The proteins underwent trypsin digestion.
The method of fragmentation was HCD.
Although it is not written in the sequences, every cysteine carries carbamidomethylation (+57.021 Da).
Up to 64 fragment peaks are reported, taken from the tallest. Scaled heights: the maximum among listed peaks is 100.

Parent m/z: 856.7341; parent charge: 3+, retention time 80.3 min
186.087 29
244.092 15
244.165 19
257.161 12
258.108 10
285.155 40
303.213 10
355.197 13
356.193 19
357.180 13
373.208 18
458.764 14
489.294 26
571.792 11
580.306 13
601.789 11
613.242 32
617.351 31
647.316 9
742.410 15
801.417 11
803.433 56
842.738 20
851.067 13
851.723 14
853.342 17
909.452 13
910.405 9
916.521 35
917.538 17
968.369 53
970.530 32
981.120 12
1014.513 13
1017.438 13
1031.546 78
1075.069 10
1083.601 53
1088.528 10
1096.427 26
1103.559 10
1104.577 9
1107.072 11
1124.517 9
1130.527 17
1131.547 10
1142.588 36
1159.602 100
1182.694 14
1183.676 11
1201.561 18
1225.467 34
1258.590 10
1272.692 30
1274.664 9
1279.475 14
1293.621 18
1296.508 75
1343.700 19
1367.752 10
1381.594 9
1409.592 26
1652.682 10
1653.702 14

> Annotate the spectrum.
303.213,y2+ +RK
489.294,y3+ +W
617.351,y4+ +Q
803.433,y5+ +W
916.521,y6+ +L
458.764,y6++
1031.546,y7+ +D
1159.602,y8+ +Q
580.306,y8++
1272.692,y9+ +I
1343.700,y10+ +A
853.342,b6+
968.369,b7+ +D
1096.427,b8+ +Q
1225.467,b9+ +E
613.242,b9++
1296.508,b10+ +A
1409.592,b11+ +I
1652.682,b13+ +QD
1014.513,y7-NH3+
1142.588,y8-NH3+
571.792,y8-NH3++
1279.475,b10-NH3+
1381.594,a11+
851.067,p-NH3+++
244.092,internal-DQ
258.108,internal-QE
357.180,internal-IQD

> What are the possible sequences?
[Carbamyl]-NCFRMTDQEAIQDLWQWRK
Est. probability: 99%

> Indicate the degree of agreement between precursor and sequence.
The expected m/z is 856.7339, making the error +0.3 ppm.